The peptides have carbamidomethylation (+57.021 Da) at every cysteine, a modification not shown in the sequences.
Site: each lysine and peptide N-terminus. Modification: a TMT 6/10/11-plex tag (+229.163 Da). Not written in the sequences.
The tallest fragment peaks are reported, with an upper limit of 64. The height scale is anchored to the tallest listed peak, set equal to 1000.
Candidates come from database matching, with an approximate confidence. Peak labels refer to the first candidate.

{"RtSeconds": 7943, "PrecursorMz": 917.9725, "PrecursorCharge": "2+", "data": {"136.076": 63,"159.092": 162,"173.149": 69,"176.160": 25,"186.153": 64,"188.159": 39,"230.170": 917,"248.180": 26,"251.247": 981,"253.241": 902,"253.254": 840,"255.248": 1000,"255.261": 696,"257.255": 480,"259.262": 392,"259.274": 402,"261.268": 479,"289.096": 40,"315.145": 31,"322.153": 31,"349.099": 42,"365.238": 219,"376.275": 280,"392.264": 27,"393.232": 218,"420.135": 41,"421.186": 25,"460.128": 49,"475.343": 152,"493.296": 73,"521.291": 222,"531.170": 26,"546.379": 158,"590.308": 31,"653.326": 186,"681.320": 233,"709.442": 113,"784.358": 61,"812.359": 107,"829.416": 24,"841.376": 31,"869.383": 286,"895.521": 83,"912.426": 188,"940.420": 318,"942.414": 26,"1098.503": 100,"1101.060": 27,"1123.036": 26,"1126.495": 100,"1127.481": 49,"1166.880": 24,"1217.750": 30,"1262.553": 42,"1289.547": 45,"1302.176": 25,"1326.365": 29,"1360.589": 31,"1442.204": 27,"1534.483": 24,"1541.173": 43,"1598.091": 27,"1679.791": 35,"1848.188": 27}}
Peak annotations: y1+ +K 376.275 | y2+ +V 475.343 | y3+ +A 546.379 | y4+ +Y 709.442 | y5+ +W 895.521 | b1+ +Y 393.232 | b2+ +Q 521.291 | b3+ +C 681.320 | b4+ +M 812.359 | b5+ +G 869.383 | b6+ +A 940.420 | b7+ +W 1126.495 | b9+ +YA 1360.589 | a1+ 365.238 | a2+ 493.296 | a3+ 653.326 | a6+ 912.426 | a7+ 1098.503 | GAW internal 315.145 | CMG internal 349.099 | QCM internal 420.135 | AWY internal 421.186 | immonium Y 136.076 | immonium W 159.092 | tag ion 230.170
Putative peptide: YQCMGAWYAVK
Reliability: 0.99
Chemical formula: C79[13C]8H129N17[15N]2O20S2
Mass error: -0.4 ppm
Matched intensity: 38%
Backbone bonds with an ion: 10 of 10
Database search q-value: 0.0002
Measured neutral mass: 1833.930 Da

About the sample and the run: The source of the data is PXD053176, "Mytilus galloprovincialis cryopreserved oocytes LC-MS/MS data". Biological source: Mytilus galloprovincialis. Sample details: material: oocytes; multiplexed conditions: seawater control, DMSO 1.5 M, ethylene glycol 1.5 M, each cryoprotectant with flash freezing or monitored slow freezing; fraction: 7. Digestion of the proteins employed trypsin. Instrument of acquisition: LTQ Orbitrap Elite.